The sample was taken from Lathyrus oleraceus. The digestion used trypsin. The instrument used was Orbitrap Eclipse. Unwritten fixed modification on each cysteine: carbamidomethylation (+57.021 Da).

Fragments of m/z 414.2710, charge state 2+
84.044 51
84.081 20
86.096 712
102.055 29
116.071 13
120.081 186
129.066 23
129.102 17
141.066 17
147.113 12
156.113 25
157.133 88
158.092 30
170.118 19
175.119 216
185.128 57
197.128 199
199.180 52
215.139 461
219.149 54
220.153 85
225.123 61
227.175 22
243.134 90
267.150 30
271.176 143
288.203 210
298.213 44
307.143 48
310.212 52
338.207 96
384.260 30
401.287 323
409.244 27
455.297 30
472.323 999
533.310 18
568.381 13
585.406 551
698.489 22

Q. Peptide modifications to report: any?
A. Negative.

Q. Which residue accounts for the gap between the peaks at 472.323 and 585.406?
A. The spacing of 113.083 matches leucine or isoleucine (L/I), whose residue mass is 113.084.

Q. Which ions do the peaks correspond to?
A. 175.119 (y1 +R), 288.203 (y2 +I), 401.287 (y3 +I), 472.323 (y4 +A), 585.406 (y5 +I), 698.489 (y6 +L), 243.134 (b2 +EL), 158.092 (y1-NH3), 271.176 (y2-NH3), 384.260 (y3-NH3), 455.297 (y4-NH3), 568.381 (y5-NH3), 225.123 (b2-H2O), 338.207 (b3-H2O), 409.244 (b4-H2O), 102.055 (a1), 215.139 (a2), 157.133 (internal IA-CO), 185.128 (internal IA), 199.180 (internal LI-CO), 227.175 (internal LI), 298.213 (internal LIA), 84.044 (immonium E-H2O), 86.096 (immonium L/I)

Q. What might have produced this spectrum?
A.
  ELIAIIR	0.99

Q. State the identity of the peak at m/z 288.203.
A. That peak, m/z 288.203, is y2: the last 2 residues (IR), charge 1+.

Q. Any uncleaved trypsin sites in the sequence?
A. No.

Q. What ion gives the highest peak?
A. The ion observed at m/z 472.323 is y4. It represents the last 4 residues (AIIR), charge 1+.

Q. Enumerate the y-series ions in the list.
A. y1, y2, y3, y4, y5 and y6.